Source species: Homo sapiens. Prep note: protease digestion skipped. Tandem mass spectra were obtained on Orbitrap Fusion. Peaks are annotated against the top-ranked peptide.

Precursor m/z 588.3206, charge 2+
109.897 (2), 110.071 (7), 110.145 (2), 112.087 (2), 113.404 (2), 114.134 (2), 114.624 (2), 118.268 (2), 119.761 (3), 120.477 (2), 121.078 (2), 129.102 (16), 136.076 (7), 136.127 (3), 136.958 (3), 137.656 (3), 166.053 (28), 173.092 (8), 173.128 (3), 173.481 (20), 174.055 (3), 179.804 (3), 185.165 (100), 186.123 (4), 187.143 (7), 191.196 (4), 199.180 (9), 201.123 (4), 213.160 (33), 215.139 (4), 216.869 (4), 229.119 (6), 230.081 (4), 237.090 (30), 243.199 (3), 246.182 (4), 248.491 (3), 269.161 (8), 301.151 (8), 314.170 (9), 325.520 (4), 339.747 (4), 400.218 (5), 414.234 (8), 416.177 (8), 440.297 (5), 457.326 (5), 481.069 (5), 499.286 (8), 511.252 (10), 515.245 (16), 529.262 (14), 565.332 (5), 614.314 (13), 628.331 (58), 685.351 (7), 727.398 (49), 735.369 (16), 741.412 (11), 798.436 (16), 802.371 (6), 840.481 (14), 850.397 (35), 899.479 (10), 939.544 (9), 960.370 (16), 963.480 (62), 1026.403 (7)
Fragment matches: 166.053 y1 +M[+15.9949], 237.090 y2 +A, 735.369 y7, 850.397 y8 +D, 963.480 y9 +L, 213.160 b2 +VI, 741.412 b7, 840.481 b8 +V, 939.544 b9 +V, 173.092 y2-CH4SO, 899.479 y9-CH4SO, 185.165 a2, 186.123 int(GK), 201.123 int(LD-CO), 229.119 int(LD), 301.151 int(DGK), 314.170 int(DVV), 400.218 int(GKDV), 414.234 int(LDGK), 416.177 int(DGKD)
Best hit: VILDGKDVVAM[+15.9949]
Confidence: 99%
Mods: oxidation on M11
Elemental formula: C51H90N12O17S
Calculated monoisotopic mass: 1174.6268 Da
Precursor mass error: -0.1 ppm
Bond coverage: 7 of 10
Measured neutral mass: 1174.627 Da
Residues the ladder does not order: V1-I2, G5-D7